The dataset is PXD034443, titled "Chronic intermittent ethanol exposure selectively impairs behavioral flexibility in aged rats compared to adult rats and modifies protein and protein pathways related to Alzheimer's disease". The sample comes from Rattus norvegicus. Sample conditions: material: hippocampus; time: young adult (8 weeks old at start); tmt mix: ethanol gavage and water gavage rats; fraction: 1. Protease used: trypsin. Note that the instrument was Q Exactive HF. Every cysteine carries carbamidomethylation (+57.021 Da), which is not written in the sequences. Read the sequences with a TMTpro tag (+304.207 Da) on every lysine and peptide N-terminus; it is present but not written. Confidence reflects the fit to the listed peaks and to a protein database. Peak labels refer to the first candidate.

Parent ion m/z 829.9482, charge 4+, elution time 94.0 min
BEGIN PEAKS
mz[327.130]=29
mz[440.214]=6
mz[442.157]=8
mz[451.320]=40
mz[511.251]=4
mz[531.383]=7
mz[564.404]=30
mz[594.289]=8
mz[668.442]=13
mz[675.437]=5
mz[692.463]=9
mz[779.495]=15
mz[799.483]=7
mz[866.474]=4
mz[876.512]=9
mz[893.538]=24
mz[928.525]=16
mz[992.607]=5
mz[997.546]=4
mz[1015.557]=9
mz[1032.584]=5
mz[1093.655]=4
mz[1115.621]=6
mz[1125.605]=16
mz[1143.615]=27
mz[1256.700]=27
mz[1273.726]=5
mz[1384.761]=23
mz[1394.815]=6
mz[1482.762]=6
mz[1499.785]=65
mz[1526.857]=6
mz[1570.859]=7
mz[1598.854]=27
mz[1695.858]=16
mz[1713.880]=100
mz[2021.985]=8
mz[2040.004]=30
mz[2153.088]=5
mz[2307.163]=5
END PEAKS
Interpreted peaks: 451.320: y1, 564.404: y2, 692.463: y3, 779.495: y4, 893.538: y5, 992.607: y6, 1093.655: y7, 531.383: b2, 668.442: b3, 799.483: b4, 928.525: b5, 1015.557: b6, 1143.615: b7, 1256.700: b8, 1384.761: b9, 1499.785: b10, 1598.854: b11, 1713.880: b12, 2040.004: b16, 2153.088: b17, 675.437: y3-NH3, 876.512: y5-NH3, 997.546: b6-H2O, 1125.605: b7-H2O, 1482.762: b10-NH3, 1695.858: b12-H2O, 2021.985: b16-H2O, 2307.163: b19-H2O, 1115.621: a7, 1570.859: a11, 327.130: int DPGG, 440.214: int PGGDL, 511.251: int PGGDLA
First choice: LLHMESQLQDVDPGGDLATVNSQLK, probability 99%
Chemical formula: C131[13C]14H240N34[15N]4O47S
Theoretical neutral mass: 3315.7630 Da
Explained intensity: 94%
Bonds covered: 20 of 24
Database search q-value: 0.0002
Order taken from the database: L1-L2, P13-D16